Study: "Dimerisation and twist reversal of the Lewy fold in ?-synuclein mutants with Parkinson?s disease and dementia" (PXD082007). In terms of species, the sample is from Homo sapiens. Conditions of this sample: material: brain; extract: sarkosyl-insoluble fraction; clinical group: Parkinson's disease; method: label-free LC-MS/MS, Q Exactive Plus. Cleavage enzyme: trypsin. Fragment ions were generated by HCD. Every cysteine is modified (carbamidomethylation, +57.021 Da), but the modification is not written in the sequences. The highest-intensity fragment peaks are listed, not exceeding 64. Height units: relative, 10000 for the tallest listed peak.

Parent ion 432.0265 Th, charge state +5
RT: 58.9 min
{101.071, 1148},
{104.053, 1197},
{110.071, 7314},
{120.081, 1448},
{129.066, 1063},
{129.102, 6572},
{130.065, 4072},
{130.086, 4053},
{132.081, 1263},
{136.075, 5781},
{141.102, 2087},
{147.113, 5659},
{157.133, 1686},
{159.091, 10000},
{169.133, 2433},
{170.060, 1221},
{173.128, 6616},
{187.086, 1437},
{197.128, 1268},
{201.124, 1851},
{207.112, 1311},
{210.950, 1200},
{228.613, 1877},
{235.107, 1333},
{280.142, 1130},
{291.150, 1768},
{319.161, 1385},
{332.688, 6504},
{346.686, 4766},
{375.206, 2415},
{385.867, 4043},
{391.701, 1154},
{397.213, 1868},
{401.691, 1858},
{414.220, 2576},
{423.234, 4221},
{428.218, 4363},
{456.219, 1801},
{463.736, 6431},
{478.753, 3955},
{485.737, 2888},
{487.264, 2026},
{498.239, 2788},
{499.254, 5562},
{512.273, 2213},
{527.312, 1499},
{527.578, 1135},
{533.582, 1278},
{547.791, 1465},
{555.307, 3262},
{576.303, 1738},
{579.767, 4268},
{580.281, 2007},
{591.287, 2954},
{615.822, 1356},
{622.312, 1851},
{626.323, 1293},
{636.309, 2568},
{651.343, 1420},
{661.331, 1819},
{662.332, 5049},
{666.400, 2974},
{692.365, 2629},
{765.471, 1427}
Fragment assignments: y1 147.113, y3 375.206, y7^2 423.234, y8^2 487.264, y10^2 615.822, y11^2 651.343, b5 555.307, b6 692.365, b6^2 346.686, b7^2 428.218, b8^2 463.736, b9^2 499.254, y1-18 129.102, y1-17 130.086, y8-17^2 478.753, a5 527.312, int(YA-28) 207.112, int(YA) 235.107, imm(Q) 101.071, imm(M) 104.053, imm(H) 110.071, imm(Y) 136.075, imm(W) 159.091
Rank 1: GMRPLHYAAWQGRKEPMK (99%)
Chemical formula: C96H150N30O23S2
Error: +1.4 ppm
Cleavages seen: 9 of 17
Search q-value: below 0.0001
Protein match: Caskin-1 (CASKIN1, Q8WXD9)
Residues: 82-99
Species: Homo sapiens
Order taken from the database: G1-L5, G12-E15, P16-M17